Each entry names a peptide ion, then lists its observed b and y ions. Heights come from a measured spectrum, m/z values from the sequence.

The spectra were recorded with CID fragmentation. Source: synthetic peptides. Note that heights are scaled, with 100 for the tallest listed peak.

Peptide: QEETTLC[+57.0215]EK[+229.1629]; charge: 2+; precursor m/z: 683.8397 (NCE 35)
(665.349) 100 (y3)
(778.433) 30 (y4)
(505.318) 24 (y2)
(376.276) 23 (y1)
(879.481) 18 (y5)
(619.810) 14 (y8^2+)
(980.528) 11 (y6)
(555.289) 10 (y7^2+)
(1109.571) 7 (y7)
(490.768) 6 (y6^2+)
(702.330) 6 (b6)
(488.199) 5 (b4)
(991.404) 5 (b8)
(387.151) 4 (b3)
(589.246) 4 (b5)
(862.361) 3 (b7)
(258.108) 2 (b2)
(389.720) 2 (y4^2+)
(440.244) 2 (y5^2+)

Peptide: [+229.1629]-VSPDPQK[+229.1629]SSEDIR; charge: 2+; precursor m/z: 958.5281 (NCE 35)
(1288.706) 100 (y9)
(628.350) 91 (b4)
(1628.853) 34 (b11)
(644.857) 32 (y9^2+)
(288.203) 16 (y2)
(416.271) 8 (b2)
(329.239) 7 (b1)
(814.930) 7 (b11^2+)
(794.412) 6 (y12^2+)
(1500.786) 6 (y11)
(1587.818) 6 (y12)
(706.337) 3 (y6)
(750.896) 3 (y11^2+)
(871.472) 3 (b12^2+)
(403.230) 2 (y3)
(1063.594) 2 (y7)
(1210.720) 2 (b7)
(1513.826) 2 (b10)
(1741.937) 2 (b12)
(853.462) 1 (b6)

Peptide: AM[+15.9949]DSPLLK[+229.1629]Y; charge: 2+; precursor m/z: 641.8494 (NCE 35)
(551.312) 100 (b8^2+)
(862.560) 64 (y5)
(539.339) 40 (y2)
(421.139) 27 (b4)
(652.423) 22 (y3)
(744.360) 18 (b7)
(1064.619) 16 (y7)
(949.592) 9 (y6)
(631.276) 8 (b6)
(219.080) 6 (b2)
(334.107) 5 (b3)
(431.784) 4 (y5^2+)
(765.507) 3 (y4)
(475.300) 2 (y6^2+)
(518.192) 2 (b5)
(606.331) 2 (y8^2+)
(1101.618) 2 (b8)

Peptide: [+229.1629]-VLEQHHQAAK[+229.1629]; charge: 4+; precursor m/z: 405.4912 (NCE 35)
(392.237) 100 (y5^2+)
(367.872) 52 (b7^3+)
(376.276) 46 (y1)
(447.313) 43 (y2)
(571.365) 20 (b3)
(487.274) 18 (b6^2+)
(551.304) 18 (b7^2+)
(329.239) 15 (b1)
(460.767) 15 (y6^2+)
(586.822) 14 (b8^2+)
(415.230) 11 (b9^3+)
(393.214) 10 (y8^3+)
(323.708) 9 (y4^2+)
(442.323) 9 (b2)
(518.350) 9 (y3)
(224.160) 5 (y2^2+)
(307.514) 5 (y6^3+)
(524.796) 5 (y7^2+)
(418.745) 4 (b5^2+)
(325.185) 3 (b6^3+)
(589.317) 3 (y8^2+)
(646.409) 3 (y4)
(699.424) 3 (b4)
(836.483) 3 (b5)
(259.679) 1 (y3^2+)
(430.909) 1 (y9^3+)

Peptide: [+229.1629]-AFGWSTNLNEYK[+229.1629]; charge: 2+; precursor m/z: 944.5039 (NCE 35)
(1197.631) 100 (y8)
(539.339) 86 (y2)
(782.425) 75 (y4)
(505.297) 62 (b3)
(691.377) 60 (b4)
(1349.669) 60 (b10)
(1110.599) 59 (y7)
(1440.732) 56 (y10)
(448.276) 47 (b2)
(895.509) 47 (y5)
(993.499) 47 (b7)
(1009.552) 46 (y6)
(1106.583) 42 (b8)
(376.276) 41 (y1)
(1587.800) 41 (y11)
(778.409) 40 (b5)
(1220.626) 32 (b9)
(1512.732) 31 (b11)
(301.207) 30 (b1)
(1383.711) 30 (y9)
(668.382) 29 (y3)
(879.456) 25 (b6)
(692.359) 21 (y9^2+)
(794.404) 4 (y11^2+)